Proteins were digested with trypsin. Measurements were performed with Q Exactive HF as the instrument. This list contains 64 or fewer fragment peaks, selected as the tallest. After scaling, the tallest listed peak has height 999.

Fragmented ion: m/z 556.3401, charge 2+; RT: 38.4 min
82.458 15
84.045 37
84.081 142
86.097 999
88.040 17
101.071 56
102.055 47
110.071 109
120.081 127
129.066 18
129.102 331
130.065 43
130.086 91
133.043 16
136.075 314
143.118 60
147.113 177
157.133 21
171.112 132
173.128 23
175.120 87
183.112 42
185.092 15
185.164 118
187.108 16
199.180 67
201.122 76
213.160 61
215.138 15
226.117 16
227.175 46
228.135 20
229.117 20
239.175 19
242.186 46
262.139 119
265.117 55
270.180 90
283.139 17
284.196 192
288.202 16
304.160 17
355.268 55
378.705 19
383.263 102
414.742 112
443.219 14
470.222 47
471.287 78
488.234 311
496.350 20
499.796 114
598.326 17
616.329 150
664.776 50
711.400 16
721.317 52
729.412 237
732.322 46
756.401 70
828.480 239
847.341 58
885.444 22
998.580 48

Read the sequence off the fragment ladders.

The precursor at m/z 556.3401, charge 2+, has a neutral mass of 1110.666 Da.

From a start of water plus a proton (19.018), the y ions read from the C-terminal end:
y1 147.113: +128.095 = K
y2 262.139: +115.026 = D
y4 488.234: +226.095 = a gap (could be E + P, in either order)
y5 616.329: +128.095 = K
y6 729.412: +113.083 = L/I
y7 828.480: +99.068 = V
y9 998.580: +170.100 = a gap (could be A + V, or G + L/I, in either order)
Last y ion to MH+: 113.09 = L/I

For the b series, read from the N-terminus and start from a proton (1.007):
b2 171.112: +170.105 = a gap (could be A + V, or G + L/I, in either order)
b3 284.196: +113.084 = L/I
b4 383.263: +99.067 = V
b5 496.350: +113.087 = L/I

Joining the ladders at b 171.112 and y 998.580: 57.01 = G

Result: LGLVLK<226.095>DK, incomplete where a mass is shown. I and L are not distinguished.

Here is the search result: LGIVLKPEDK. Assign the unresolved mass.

226.095: PE, 226.095 by calculation
The peptide's calculated mass is 1110.665 Da.

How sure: confident, 99%
Annotated peaks: 84.05 -> imm(E-H2O) | 84.08 -> imm(K-NH3) | 86.10 -> imm(L/I) | 88.04 -> imm(D) | 102.06 -> imm(E) | 129.10 -> y(1)-H2O | 130.09 -> y(1)-NH3 | 143.12 -> a(2) | 147.11 -> y(1) | 171.11 -> b(2) | 185.16 -> IV-CO internal | 213.16 -> IV internal | 242.19 -> LK internal | 262.14 -> y(2) | 270.18 -> GIV internal | 284.20 -> b(3) | 355.27 -> a(4) | 383.26 -> b(4) | 414.74 -> y(7)++ | 470.22 -> y(4)-H2O | 471.29 -> y(8)++ | 488.23 -> y(4) | 496.35 -> b(5) | 499.80 -> y(9)++ | 616.33 -> y(5) | 711.40 -> y(6)-H2O | 729.41 -> y(6) | 828.48 -> y(7) | 998.58 -> y(9)